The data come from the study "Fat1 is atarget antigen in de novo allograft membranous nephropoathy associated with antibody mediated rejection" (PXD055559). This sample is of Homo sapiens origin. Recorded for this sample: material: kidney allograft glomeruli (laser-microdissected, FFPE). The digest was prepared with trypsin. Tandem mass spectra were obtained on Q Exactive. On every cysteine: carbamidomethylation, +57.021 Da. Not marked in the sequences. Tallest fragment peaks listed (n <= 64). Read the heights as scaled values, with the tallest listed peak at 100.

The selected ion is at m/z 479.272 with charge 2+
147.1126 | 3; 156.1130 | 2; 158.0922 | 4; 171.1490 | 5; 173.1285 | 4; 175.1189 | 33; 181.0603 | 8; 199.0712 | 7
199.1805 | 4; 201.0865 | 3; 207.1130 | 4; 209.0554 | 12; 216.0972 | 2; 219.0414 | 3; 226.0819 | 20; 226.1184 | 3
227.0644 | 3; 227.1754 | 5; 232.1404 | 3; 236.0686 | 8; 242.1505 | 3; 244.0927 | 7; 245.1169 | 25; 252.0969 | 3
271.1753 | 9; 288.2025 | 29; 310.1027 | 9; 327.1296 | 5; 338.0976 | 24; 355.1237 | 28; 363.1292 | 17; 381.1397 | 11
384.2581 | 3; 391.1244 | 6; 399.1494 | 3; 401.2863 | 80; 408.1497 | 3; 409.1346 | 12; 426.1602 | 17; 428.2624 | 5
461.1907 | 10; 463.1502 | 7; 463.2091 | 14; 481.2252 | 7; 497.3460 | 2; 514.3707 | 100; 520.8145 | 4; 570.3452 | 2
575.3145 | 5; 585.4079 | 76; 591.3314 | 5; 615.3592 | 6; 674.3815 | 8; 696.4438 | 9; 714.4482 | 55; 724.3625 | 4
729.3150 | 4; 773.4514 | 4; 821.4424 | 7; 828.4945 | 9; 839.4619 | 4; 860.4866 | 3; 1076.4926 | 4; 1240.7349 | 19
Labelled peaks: 158.0922: y(1)-NH3; 175.1189: y(1); 199.1805: internal-LL-CO; 201.0865: internal-EA; 216.0972: a(2); 226.0819: b(2)-H2O; 227.0644: b(2)-NH3; 227.1754: internal-LL; 244.0927: b(2); 271.1753: y(2)-NH3; 288.2025: y(2); 355.1237: b(3)-H2O; 384.2581: y(3)-NH3; 401.2863: y(3); 426.1602: b(4)-H2O; 497.3460: y(4)-NH3; 514.3707: y(4); 585.4079: y(5); 696.4438: y(6)-H2O; 714.4482: y(6); 828.4945: y(7)
ID: ENEALLLR - high, 99%
Calculated mass: 956.5291 Da; Matched intensity: 62%; From protein: Fermitin family homolog 2 (FERMT2, Q96AC1); Protein's organism: Homo sapiens; Precursor neutral mass: 956.529 Da; Order not shown by the fragments: none